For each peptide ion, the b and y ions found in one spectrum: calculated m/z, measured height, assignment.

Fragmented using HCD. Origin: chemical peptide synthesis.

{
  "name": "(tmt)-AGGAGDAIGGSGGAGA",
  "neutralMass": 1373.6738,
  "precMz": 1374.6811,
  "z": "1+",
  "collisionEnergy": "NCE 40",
  "mzs": [147.076,301.207,358.229,415.250,486.287,543.309,658.336,729.373,842.457,899.478,956.500],
  "intensities": [0.01,0.19,0.12,0.19,0.11,0.07,1.00,0.19,0.03,0.03,0.01],
  "ion": ["y2","b1","b2","b3","b4","b5","b6","b7","b8","b9","b10"]
}

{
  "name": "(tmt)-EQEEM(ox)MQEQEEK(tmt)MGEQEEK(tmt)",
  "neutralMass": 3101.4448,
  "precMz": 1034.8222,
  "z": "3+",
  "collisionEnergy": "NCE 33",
  "mzs": [359.213,376.276,487.271,505.318,616.314,634.361,718.895,745.357,762.419,783.416,847.937,911.966,948.484,976.488,1012.471,1023.432,1040.517,1077.992,1079.524,1106.037],
  "intensities": [0.80,1.00,0.40,0.60,0.60,0.40,0.80,0.60,0.60,0.80,0.20,0.60,0.80,0.40,0.40,0.20,0.20,0.20,0.60,0.20],
  "ion": ["b1","y1","b2","y2","b3","y3","y8 2+","b4","y4","y9 2+","y10 2+","y11 2+","y6","y12 2+","b12 2+","b6","y13 2+","b13 2+","y7","y14 2+"]
}

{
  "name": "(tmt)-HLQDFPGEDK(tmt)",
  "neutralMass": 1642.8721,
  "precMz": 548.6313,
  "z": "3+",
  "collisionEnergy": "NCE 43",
  "mzs": [184.118,240.660,304.690,362.203,367.229,376.276,387.713,480.313,491.303,608.372,620.345,677.367,723.399,774.419,870.467],
  "intensities": [0.05,0.03,0.24,0.55,1.00,0.56,0.13,0.41,0.22,0.11,0.12,0.46,0.48,0.23,0.02],
  "ion": ["b1 2+","b2 2+","b3 2+","b4 2+","b1","y1","y5 2+","b2","y2","b3","y3","y4","b4","y5","b5"]
}

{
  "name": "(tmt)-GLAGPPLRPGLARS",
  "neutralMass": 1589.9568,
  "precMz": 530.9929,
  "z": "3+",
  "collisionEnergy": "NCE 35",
  "mzs": [300.677,400.276,471.313,496.316,528.334,560.833,596.352,600.346,629.895,665.414],
  "intensities": [0.12,0.12,0.12,0.44,1.00,0.06,0.06,0.56,0.19,0.25],
  "ion": ["y6 2+","b2","b3","b8 2+","b4","y11 2+","y12 2+","y6","b11 2+","b12 2+"]
}

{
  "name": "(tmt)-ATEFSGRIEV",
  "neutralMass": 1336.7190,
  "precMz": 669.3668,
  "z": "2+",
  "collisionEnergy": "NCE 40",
  "mzs": [118.086,301.207,402.255,489.764,531.298,610.827,678.366,765.398,807.436,822.419,936.479,1037.526],
  "intensities": [0.08,0.77,0.25,0.93,1.00,0.42,0.74,0.51,0.43,0.29,0.31,0.57],
  "ion": ["y1","b1","b2","b7 2+","b3","b9 2+","b4","b5","y7","b6","y8","y9"]
}

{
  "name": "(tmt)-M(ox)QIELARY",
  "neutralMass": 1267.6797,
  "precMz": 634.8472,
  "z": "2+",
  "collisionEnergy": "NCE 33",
  "mzs": [182.081,338.182,377.206,409.219,505.264,522.303,544.310,618.348,651.346,747.391,764.430,860.475,892.489,931.512],
  "intensities": [0.13,0.09,0.22,0.07,0.16,1.00,0.41,0.17,0.20,0.50,0.17,0.16,0.29,0.13],
  "ion": ["y1","y2","b1","y3","b2","y4","b7 2+","b3","y5","b4","y6","b5","y7","b6"]
}

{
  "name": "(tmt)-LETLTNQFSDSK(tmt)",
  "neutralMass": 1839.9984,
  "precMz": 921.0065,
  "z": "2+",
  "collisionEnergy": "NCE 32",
  "mzs": [343.254,376.276,463.308,472.297,573.345,578.335,665.367,686.429,787.476,812.435,901.519,940.494,1029.578,1054.537,1155.584,1176.646,1263.678,1268.668,1369.716,1378.705,1465.737,1498.759],
  "intensities": [0.30,0.18,1.00,0.44,0.35,0.11,0.24,0.31,0.21,0.24,0.15,0.13,0.21,0.21,0.32,0.12,0.05,0.15,0.19,0.41,0.04,0.17],
  "ion": ["b1","y1","y2","b2","b3","y3","y4","b4","b5","y5","b6","y6","b7","y7","y8","b8","b9","y9","y10","b10","b11","y11"]
}

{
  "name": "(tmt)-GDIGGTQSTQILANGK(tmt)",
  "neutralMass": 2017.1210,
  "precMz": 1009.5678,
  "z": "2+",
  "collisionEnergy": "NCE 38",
  "mzs": [287.192,376.276,402.219,433.297,515.303,547.340,572.324,618.377,629.346,730.393,731.461,844.545,858.452,945.484,1046.532,1174.590,1287.674,1400.758,1471.795],
  "intensities": [0.05,0.12,0.57,1.00,0.12,0.07,0.09,0.07,0.08,0.08,0.05,0.02,0.10,0.07,0.05,0.12,0.08,0.05,0.03],
  "ion": ["b1","y1","b2","y2","b3","y3","b4","y4","b5","b6","y5","y6","b7","b8","b9","b10","b11","b12","b13"]
}

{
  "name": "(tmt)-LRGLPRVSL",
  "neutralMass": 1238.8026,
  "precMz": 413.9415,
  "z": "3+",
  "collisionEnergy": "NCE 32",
  "mzs": [132.102,219.134,250.181,278.692,286.182,335.234,343.254,571.356,741.462],
  "intensities": [0.63,0.75,0.75,0.25,0.25,0.75,0.38,1.00,0.25],
  "ion": ["y1","y2","b2 2+","b3 2+","y5 2+","b4 2+","b1","y5","y7"]
}

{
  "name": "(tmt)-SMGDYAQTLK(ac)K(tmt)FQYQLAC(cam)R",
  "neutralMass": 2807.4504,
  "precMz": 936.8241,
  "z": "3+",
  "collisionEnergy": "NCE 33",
  "mzs": [175.119,317.202,335.150,406.187,448.243,505.264,519.271,620.291,647.329,721.892,783.354,806.945,810.393,854.392,862.476,863.487,914.011,982.450,1000.040,1081.571,1083.498,1085.520,1095.091,1145.601,1196.582,1246.635,1317.677,1366.687],
  "intensities": [0.50,0.32,0.20,0.25,0.16,0.07,0.16,1.00,0.14,0.21,0.22,0.18,0.20,0.21,0.48,0.53,0.22,0.15,0.16,0.10,0.08,0.29,0.28,0.11,0.09,0.07,0.14,0.08],
  "ion": ["y1","b1","y2","y3","b2","b3","y4","b4","y5","y9 2+","b5","y10 2+","y6","b6","b11 2+","y11 2+","y12 2+","b7","b13 2+","b14 2+","b8","y8","y15 2+","b15 2+","b9","y18 2+","b18 2+","b10"]
}

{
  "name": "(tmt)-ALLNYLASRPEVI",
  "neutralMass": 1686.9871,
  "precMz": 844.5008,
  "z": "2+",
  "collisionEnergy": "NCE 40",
  "mzs": [132.102,231.170,301.207,360.213,414.291,457.266,527.375,613.367,616.372,641.418,664.898,700.399,729.419,771.436,778.954,804.482,884.520,917.566,988.603,1047.583,1075.635,1161.626,1274.710,1387.794],
  "intensities": [0.02,0.09,1.00,0.01,0.74,0.15,0.30,0.02,0.16,0.57,0.01,0.06,0.15,0.12,0.03,0.43,0.10,0.18,0.10,0.11,0.06,0.18,0.17,0.10],
  "ion": ["y1","y2","b1","y3","b2","y4","b3","y5","b9 2+","b4","b10 2+","y6","b11 2+","y7","b12 2+","b5","y8","b6","b7","y9","b8","y10","y11","y12"]
}

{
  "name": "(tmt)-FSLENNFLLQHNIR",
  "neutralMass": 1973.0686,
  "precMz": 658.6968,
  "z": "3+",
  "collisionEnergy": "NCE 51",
  "mzs": [175.119,270.156,288.203,377.239,402.246,464.271,539.305,577.355,667.363,706.397,780.448,820.440,893.532,934.483],
  "intensities": [0.32,0.03,0.10,0.51,0.14,1.00,0.17,0.47,0.11,0.53,0.13,0.28,0.05,0.12],
  "ion": ["y1","y4 2+","y2","b1","y3","b2","y4","b3","y5","b4","y6","b5","y7","b6"]
}